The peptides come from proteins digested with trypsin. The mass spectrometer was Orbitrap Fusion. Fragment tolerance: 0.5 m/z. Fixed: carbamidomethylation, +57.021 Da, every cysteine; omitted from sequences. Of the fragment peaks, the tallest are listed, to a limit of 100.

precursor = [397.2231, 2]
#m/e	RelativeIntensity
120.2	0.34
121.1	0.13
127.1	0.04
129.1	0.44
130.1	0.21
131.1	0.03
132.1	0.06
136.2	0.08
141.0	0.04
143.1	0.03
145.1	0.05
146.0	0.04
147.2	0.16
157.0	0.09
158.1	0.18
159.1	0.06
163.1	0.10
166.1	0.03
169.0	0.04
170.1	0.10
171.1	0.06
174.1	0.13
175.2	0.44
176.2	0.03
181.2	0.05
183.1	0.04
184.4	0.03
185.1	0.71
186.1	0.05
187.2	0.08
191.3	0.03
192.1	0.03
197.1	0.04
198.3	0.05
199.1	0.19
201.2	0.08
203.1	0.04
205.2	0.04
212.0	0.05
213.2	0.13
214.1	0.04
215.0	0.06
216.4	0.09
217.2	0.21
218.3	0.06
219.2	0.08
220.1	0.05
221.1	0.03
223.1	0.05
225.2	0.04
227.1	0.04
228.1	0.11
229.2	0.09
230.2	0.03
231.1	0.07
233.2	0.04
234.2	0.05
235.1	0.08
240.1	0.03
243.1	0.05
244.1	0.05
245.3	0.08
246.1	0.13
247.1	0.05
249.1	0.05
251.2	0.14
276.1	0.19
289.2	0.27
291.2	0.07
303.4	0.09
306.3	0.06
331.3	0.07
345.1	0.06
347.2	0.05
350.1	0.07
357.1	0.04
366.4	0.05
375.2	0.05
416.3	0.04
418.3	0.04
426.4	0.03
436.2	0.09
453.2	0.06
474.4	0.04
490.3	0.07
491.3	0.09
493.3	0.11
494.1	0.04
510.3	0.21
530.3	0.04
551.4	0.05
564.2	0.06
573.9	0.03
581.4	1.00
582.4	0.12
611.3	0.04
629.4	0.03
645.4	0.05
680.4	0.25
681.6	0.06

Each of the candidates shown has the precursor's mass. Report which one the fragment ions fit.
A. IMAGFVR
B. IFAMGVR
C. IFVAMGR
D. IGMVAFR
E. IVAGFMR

E

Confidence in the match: 99%
Fragment matches: imm. F at 120.2, y1-NH3 at 158.1, y1 at 175.2, a2 at 185.1, b2 at 213.2, y2-NH3 at 289.2, y3-NH3 at 436.2, y3 at 453.2, y4-NH3 at 493.3, y4-NH3 isotope at 494.1, y4 at 510.3, y5 at 581.4, y5 isotope at 582.4, y6 at 680.4